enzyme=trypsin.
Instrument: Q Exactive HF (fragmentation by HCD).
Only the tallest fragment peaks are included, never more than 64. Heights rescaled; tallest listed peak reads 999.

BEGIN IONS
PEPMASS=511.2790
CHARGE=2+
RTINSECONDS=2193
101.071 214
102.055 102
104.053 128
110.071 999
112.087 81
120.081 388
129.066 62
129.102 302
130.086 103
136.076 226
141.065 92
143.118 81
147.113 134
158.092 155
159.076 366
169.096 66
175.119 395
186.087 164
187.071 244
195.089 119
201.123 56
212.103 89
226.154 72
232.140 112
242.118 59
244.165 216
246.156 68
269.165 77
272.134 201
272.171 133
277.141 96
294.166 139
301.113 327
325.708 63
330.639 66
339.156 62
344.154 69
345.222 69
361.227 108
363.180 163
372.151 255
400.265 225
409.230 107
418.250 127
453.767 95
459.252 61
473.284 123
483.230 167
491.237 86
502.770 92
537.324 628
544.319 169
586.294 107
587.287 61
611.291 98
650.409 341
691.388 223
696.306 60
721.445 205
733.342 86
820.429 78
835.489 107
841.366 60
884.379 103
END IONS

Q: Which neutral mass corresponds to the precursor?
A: Applying (m/z − 1.00728) × 2 yields 1020.543 Da.

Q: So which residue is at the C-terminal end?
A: That is lysine (K).

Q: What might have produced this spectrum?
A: DANALHRPK (prob. 99%)

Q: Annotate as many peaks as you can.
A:
m/z 110.07: immonium H
m/z 537.32: y4
m/z 159.08: a2
m/z 650.41: y5
m/z 301.11: b3
m/z 129.10: y1-H2O
m/z 372.15: b4
m/z 187.07: b2
m/z 400.27: y3
m/z 244.17: y2
m/z 721.45: y6
m/z 186.09: int. AN
m/z 158.09: int. AN-CO
m/z 294.17: int. HR
m/z 147.11: y1
m/z 418.25: y7 2+
m/z 361.23: y6 2+
m/z 835.49: y7
m/z 130.09: y1-NH3
m/z 453.77: y8 2+
m/z 502.77: prec-NH3 2+
m/z 112.09: immonium R-NH3
m/z 269.17: y4 2+
m/z 226.15: y2-H2O
m/z 344.15: a4
m/z 325.71: y5 2+

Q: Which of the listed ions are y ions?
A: y1, y2, y3, y4, y5, y6, y7 and y8.

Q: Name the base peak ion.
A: At m/z 110.071 the ion is immonium H, which denotes the immonium ion of histidine.

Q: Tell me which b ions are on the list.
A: b2, b3 and b4.